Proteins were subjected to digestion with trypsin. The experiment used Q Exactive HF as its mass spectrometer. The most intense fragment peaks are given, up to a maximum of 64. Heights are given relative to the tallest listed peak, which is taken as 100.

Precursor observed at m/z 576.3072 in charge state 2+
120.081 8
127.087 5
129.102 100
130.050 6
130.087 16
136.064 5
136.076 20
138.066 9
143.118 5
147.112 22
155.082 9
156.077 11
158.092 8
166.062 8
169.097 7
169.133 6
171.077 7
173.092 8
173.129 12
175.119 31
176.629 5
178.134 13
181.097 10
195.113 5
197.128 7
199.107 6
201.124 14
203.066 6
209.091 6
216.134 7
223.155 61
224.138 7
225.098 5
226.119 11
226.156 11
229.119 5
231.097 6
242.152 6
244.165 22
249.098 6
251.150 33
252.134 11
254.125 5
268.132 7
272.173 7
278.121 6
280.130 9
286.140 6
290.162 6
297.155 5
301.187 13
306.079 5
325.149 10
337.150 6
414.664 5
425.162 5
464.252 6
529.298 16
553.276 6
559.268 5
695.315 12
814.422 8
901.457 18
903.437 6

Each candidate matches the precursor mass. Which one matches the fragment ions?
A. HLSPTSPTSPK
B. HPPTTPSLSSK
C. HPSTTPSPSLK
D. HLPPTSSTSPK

Final answer: A, HLSPTSPTSPK. Looking at matched b and y ions, we get 6 for A, 1 for B, 1 for C and 4 for D.

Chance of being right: 99%
Peak annotations:
y1 147.11
y2 244.17
y5 529.30
y8 814.42
y9 901.46
b2 251.15
y1-H2O 129.10
y1-NH3 130.09
y2-H2O 226.16
a2 223.16
int SPT 286.14